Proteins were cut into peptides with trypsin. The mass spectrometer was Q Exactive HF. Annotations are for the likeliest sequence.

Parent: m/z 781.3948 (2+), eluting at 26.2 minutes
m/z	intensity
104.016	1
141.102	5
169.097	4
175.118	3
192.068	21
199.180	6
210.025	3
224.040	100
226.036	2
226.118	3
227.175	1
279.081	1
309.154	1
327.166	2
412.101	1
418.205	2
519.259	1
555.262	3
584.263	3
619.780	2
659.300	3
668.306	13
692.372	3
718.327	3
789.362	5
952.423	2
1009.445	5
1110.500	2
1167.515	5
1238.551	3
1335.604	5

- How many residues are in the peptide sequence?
  Its length is 14 residues.

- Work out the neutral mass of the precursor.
  Result 1560.775 Da; calc: (m/z − 1.00728) × 2.

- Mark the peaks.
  [(175.12, "y(1)"), (418.21, "y(3)"), (555.26, "y(4)"), (718.33, "y(5)"), (789.36, "y(6)"), (952.42, "y(7)"), (1009.45, "y(8)"), (1110.50, "y(9)"), (1167.52, "y(10)"), (584.26, "y(10)++"), (1238.55, "y(11)"), (619.78, "y(11)++"), (1335.60, "y(12)"), (668.31, "y(12)++"), (227.18, "b(2)"), (659.30, "y(12)-H2O++"), (199.18, "a(2)"), (226.12, "int PAG"), (327.17, "int PAGT")]

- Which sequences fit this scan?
  LIPAGTGYAYHQDR
ID confidence: 0.99
Other candidates: none

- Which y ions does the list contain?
  y1, y3, y4, y5, y6, y7, y8, y9, y10, y11 and y12.

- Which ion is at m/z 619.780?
  That's y(11)++ at m/z 619.780, in other words the last 11 residues (AGTGYAYHQDR), charge 2+.